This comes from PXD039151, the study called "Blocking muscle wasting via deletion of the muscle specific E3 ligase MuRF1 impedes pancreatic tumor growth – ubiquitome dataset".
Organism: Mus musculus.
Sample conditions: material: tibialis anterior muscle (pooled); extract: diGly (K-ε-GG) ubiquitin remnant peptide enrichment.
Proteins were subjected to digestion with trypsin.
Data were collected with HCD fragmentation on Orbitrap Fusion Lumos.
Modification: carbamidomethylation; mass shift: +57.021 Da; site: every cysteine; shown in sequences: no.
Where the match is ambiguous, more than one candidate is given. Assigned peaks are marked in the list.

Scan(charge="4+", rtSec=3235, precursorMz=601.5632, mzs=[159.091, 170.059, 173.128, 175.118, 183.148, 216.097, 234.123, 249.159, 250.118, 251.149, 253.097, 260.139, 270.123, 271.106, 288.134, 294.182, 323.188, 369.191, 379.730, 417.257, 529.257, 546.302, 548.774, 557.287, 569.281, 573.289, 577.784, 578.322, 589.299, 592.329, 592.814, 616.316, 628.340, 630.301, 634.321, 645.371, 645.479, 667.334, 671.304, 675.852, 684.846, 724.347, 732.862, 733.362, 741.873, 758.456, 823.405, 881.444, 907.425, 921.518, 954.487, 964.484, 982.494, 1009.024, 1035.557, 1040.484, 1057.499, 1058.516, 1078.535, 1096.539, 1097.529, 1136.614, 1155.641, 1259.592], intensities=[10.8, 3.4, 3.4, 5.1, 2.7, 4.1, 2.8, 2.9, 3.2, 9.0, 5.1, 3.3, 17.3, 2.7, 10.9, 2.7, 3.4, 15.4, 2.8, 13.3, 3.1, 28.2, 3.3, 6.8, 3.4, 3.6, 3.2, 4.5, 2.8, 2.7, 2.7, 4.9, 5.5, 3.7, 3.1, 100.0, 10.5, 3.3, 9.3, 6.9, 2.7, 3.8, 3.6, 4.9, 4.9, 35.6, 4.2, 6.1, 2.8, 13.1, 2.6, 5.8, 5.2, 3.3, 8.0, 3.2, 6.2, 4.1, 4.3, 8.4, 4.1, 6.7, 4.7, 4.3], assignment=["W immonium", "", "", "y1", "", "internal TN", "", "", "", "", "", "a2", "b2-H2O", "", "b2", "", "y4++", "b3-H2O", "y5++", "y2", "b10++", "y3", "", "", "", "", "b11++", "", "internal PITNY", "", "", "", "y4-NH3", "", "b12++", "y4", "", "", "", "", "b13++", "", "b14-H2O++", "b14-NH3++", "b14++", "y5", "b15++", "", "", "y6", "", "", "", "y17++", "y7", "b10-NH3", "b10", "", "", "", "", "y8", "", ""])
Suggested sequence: WTVPEKDGGSPITNYIVEK(gg)R 0.99
PTMs: a diglycine remnant of ubiquitin on K19
Elemental formula: C107H167N29O34
Monoisotopic mass: 2402.2230 Da
Matched intensity: 67%